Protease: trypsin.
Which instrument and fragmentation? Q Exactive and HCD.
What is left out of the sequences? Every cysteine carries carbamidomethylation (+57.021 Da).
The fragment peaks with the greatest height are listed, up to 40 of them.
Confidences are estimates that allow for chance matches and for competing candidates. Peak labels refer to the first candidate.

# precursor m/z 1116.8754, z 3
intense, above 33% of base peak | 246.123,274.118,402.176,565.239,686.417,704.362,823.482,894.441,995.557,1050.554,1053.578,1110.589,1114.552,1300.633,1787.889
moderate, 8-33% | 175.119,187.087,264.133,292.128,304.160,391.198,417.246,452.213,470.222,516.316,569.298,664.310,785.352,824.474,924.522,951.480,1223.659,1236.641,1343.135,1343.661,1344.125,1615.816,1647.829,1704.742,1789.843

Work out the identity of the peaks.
{"y1": 175.119, "y2": 304.160, "y3": 417.246, "y4": 516.316, "y6": 686.417, "y7": 823.482, "y8": 924.522, "y9": 995.557, "y10": 1110.589, "y11": 1223.659, "y14": 1615.816, "y16": 1787.889, "y16^2": 894.441, "y24^2": 1343.135, "b2": 274.118, "b3": 402.176, "b4": 565.239, "b5": 664.310, "a2": 246.123, "int. QY-CO": 264.133, "int. QY": 292.128, "int. QYV": 391.198}

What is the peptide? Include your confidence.
SWQYVLEDNQNAIGDFNMIDATHGLVIER (very high)